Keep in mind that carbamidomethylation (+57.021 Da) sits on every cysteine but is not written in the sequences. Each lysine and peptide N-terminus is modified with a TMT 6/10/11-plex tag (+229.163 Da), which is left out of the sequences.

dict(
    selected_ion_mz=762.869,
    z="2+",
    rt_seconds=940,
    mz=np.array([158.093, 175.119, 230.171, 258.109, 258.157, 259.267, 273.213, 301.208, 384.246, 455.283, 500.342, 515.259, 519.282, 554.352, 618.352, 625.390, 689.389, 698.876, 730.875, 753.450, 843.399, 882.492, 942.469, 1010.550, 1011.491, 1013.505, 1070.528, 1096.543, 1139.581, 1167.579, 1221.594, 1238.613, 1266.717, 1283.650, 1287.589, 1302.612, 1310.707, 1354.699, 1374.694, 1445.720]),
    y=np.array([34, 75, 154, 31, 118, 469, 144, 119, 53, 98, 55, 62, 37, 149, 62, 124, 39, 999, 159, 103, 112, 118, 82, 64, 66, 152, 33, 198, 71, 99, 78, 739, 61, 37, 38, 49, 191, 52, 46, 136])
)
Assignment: AM[Oxidation]AVAQEQEM[Oxidation]R
Match confidence: probable, 90%
Modifications: oxidation on M2 and oxidation on M10 | Chemical formula: C58[13C]4H106N17[15N]O22S2 | Intensity explained: 37% | Cleavages seen: 5 of 10 | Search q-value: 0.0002 | Protein match: Flotillin-like protein FloA (floA, P54466) | Protein positions: 256-266 | Species: Bacillus subtilis | Measured neutral mass: 1523.723 Da | Order not shown by the fragments: M2-A3, Q6-M10
Peak assignments:
* 730.875 = precursor-CH4SO²⁺
* 230.171 = whole tag
* 1013.505 = y9-CH4SO
* 554.352 = b4-CH4SO
* 273.213 = a1
* 625.390 = b5-CH4SO
* 301.208 = b1
* 882.492 = b7-CH4SO
* 258.157 = y2-CH4SO
* 843.399 = y7-CH4SO
* 753.450 = b6-CH4SO
* 455.283 = b3-CH4SO
* 942.469 = y8-CH4SO
* 175.119 = y1
* 1010.550 = b8-CH4SO
* 618.352 = b4
* 515.259 = y4-CH4SO
* 384.246 = b2-CH4SO
* 689.389 = b5
* 519.282 = b3
* 158.093 = y1-NH3

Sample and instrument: organism=Bacillus subtilis PY79. Sample conditions: strain: PY79; material: mature spores; extract: high pH reversed-phase peptide fraction; fraction: 1. Digestion protease: trypsin. These spectra were measured on Orbitrap Fusion.